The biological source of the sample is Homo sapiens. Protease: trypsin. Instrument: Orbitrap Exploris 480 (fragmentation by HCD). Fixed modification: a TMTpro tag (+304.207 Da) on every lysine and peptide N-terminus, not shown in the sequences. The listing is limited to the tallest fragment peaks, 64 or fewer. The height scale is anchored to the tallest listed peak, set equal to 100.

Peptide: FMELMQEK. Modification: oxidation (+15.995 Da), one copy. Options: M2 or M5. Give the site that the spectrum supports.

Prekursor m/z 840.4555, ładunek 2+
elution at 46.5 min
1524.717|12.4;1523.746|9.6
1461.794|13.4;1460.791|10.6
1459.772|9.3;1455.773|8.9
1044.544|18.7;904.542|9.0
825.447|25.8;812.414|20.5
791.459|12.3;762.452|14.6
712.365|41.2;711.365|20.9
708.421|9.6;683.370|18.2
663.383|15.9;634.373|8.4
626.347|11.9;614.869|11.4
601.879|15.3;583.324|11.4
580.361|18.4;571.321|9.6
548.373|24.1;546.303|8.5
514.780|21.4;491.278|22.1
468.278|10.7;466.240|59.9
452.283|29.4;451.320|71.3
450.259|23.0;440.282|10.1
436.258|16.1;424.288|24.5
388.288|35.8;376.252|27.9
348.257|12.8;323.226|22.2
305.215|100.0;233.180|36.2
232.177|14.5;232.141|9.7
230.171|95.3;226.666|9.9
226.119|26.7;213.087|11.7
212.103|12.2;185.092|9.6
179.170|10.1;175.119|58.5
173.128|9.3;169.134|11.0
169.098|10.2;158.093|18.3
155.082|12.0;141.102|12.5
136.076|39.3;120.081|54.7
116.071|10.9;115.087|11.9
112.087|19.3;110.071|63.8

With the modification at M5, the peptide reads FMELM(ox)QEK. The signal assigned to b(2) at 583.324, b(3) at 712.365 and b(4) at 825.447 is compatible with M5 and not with M2.

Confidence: secure, 99%
Fragment annotation: imm. F (120.081), tag ion (305.215), a(1) (424.288), y(1) (451.320), b(1) (452.283), y(2) (580.361), b(2) (583.324), y(3) (708.421), b(3) (712.365), y(4)-CH4SO (791.459), b(4) (825.447), y(5)-CH4SO (904.542)